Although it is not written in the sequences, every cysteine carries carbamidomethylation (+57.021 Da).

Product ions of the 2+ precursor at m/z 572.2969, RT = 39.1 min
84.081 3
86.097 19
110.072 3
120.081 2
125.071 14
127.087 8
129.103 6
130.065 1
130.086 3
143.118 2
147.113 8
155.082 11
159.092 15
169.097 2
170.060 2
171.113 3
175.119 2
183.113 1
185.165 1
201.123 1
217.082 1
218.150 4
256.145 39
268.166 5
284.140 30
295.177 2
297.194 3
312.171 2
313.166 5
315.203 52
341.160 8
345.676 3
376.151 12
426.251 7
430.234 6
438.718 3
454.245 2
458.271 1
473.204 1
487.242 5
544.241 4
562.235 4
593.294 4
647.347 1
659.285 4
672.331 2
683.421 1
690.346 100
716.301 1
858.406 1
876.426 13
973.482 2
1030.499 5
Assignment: LGPWPYDPAK, firm
PTMs: none | Calculated mass: 1142.5760 Da | Intensity explained: 90% | Bond coverage: 9 of 9 | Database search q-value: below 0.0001 | Neutral mass: 1142.579 Da
Marked peaks:
y1 147.113
y2 218.150
y3 315.203
y4 430.234
y5 593.294
y6 690.346
y6(2+) 345.676
y7 876.426
y7(2+) 438.718
y8 973.482
y8(2+) 487.242
y9 1030.499
b2 171.113
b3 268.166
b4 454.245
y1-H2O 129.103
y1-NH3 130.086
y2-NH3 201.123
y3-H2O 297.194
y6-H2O 672.331
a2 143.118
a4 426.251
int GP-CO 127.087
int GP 155.082
int PA 169.097
int PW-CO 256.145
int PW 284.140
int GPW 341.160
int PYD 376.151
int PYDP 473.204
int PYDPA 544.241
int PWPYD 659.285
imm. K-NH3 84.081
imm. L/I 86.097
imm. W 159.092

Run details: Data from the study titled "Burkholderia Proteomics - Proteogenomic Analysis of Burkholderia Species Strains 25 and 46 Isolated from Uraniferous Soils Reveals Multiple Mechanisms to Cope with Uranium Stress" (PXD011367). Origin (species): Burkholderia sp. H5.7(2011). Two Burkholderia strains isolated from uranium-contaminated soil were grown in microcosms with or without uranyl nitrate to study how they cope with uranium stress. Cell proteomes from treated and untreated cultures at day 1, the time of maximum uranium depletion, were compared by label-free shotgun proteomics alongside genome sequencing. The sample: strain: SRS-46; genome: SAMN08567954; material: cells; treatment: untreated (no uranium); dose: 0 µM uranium; time: 1 day; medium: 4 M medium with 0.04% yeast extract. The peptides come from proteins digested with trypsin. The experiment used Q Exactive as its mass spectrometer.